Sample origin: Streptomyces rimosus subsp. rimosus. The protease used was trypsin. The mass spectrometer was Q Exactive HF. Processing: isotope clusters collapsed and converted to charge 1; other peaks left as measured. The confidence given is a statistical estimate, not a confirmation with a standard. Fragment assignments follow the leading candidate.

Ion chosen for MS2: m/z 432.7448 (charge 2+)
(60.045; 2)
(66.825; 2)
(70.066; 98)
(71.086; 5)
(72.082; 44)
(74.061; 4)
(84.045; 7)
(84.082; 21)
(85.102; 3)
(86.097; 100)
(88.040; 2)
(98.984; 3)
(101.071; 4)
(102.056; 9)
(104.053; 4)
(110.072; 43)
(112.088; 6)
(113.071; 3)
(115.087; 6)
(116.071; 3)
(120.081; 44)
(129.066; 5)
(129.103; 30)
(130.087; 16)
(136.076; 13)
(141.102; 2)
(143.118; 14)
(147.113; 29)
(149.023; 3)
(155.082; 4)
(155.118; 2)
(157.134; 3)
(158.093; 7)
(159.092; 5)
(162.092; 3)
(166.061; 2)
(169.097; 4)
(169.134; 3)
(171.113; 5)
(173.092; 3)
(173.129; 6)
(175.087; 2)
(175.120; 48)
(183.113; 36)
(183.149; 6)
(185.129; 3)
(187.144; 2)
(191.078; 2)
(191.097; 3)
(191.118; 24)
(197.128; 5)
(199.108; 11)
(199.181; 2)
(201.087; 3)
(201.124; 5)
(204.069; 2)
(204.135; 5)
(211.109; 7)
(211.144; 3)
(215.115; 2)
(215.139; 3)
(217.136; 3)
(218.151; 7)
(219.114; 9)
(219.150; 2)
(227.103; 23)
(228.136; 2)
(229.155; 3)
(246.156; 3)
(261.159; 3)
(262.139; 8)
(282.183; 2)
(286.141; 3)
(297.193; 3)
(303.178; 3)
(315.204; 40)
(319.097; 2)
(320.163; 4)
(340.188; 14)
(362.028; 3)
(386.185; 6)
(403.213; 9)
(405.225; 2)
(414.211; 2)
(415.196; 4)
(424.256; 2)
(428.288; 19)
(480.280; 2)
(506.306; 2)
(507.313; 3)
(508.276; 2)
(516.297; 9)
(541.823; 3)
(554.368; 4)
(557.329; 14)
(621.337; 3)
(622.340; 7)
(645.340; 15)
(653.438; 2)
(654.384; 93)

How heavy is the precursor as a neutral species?
By the relation M = (m/z − 1.00728) × 2, M is 863.475 Da.

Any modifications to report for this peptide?
Yes. To be listed: cyclisation to pyroglutamate on the N-terminus.

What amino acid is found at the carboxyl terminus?
K (lysine).

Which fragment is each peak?
70.066 Imm-P
72.082 Imm-V
84.045 a1
84.082 Imm-K-NH3
86.097 Imm-L/I
101.071 Imm-Q
102.056 Imm-E
129.103 y1-H2O
130.087 y1-NH3
141.102 PA-CO internal
147.113 y1
169.097 PA internal
169.134 VP-CO internal
183.113 a2
183.149 LP-CO internal
197.128 VP internal
199.108 PE-CO internal
201.124 y2-NH3
211.109 b2
211.144 LP internal
218.151 y2
227.103 PE internal
282.183 LPA internal
297.193 y3-H2O
315.204 y3
340.188 PEL internal
428.288 y4
508.276 PELPA internal
557.329 y5
654.384 y6

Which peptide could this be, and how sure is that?
[-17.0265]-QVPELPAK
Chance of being right: 99%
Competing matches: none found